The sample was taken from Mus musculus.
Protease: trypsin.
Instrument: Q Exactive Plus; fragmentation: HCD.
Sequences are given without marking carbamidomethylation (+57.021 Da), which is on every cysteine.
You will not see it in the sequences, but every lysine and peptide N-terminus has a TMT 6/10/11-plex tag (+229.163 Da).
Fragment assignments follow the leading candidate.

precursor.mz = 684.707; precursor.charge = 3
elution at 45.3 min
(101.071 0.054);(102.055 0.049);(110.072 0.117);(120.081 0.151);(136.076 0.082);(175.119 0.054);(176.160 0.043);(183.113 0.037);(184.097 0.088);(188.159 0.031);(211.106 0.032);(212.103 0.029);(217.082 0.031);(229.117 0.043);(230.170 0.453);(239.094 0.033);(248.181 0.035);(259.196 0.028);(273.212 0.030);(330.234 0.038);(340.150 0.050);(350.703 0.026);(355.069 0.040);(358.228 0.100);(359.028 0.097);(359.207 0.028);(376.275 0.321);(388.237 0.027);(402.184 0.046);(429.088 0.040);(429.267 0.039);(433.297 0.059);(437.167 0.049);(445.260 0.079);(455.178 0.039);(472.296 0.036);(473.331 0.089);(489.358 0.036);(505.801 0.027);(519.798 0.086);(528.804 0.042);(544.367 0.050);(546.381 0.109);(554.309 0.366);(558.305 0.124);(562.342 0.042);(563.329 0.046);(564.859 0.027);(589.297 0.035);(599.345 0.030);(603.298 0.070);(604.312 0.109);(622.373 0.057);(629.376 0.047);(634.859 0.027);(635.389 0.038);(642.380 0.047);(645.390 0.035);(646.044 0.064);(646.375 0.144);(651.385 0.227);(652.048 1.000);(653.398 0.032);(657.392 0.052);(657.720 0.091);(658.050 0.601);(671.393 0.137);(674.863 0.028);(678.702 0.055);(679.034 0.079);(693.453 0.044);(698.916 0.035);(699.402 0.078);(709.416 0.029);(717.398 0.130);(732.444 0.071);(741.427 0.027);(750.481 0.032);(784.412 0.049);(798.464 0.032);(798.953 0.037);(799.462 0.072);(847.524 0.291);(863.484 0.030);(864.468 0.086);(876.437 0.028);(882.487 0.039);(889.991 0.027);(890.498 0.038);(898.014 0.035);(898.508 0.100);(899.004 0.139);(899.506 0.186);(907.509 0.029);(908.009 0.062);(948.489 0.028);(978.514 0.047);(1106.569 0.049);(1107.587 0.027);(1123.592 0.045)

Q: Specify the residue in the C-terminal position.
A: K, lysine.

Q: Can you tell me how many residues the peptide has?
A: Peptide length = 14 residues.

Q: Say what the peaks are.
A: 101.07: immonium Q | 102.06: immonium E | 120.08: immonium F | 230.17: intact tag | 330.23: a1 | 358.23: b1 | 376.28: y1 | 429.27: b2 | 489.36: y2 | 519.80: b7++ | 546.38: y3 | 554.31: b8-H3PO4++ | 558.31: b3 | 603.30: b8++ | 642.38: y10-H3PO4++ | 652.05: precursor-H3PO4+++ | 671.39: b4 | 678.70: precursor-H2O+++ | 679.03: precursor-NH3+++ | 693.45: y4 | 698.92: y11-H3PO4++ | 798.95: y13-H3PO4++ | 847.52: y6 | 882.49: b6

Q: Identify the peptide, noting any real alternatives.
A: QAELPNRS(+79.97)PGFGIK
Conf.: firm

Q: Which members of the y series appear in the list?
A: y1, y2, y3, y4 and y6.

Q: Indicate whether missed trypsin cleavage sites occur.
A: The sequence shows 1: after R7.